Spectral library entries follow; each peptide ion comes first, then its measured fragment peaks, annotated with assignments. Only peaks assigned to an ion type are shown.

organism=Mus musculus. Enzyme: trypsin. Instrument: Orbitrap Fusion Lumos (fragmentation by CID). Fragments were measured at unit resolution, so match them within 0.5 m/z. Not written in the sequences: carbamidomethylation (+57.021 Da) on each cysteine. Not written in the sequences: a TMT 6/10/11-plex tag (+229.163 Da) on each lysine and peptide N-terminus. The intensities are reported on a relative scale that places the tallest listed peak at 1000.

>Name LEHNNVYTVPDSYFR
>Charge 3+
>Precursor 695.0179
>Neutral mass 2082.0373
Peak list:
591.98: 1000 = b8-H2O++; 784.41: 880 = y6+;
468.91: 835 = b6++; 641.53: 701 = b9-H2O++;
419.33: 559 = b5++; 1147.61: 429 = y9+;
550.38: 349 = b7++; 984.52: 297 = y8+;
785.43: 244 = y6+ iso1; 600.95: 219 = b8++;
1148.56: 183 = y9+ iso1; 650.52: 160 = b9++;
883.47: 133 = y7+; 362.31: 110 = b4++;
572.33: 105 = y4+; 985.47: 89 = y8+ iso1;
609.39: 67 = b3+; 472.33: 64 = b2+;
884.48: 54 = y7+ iso1
Estimated confidence: firm, 99%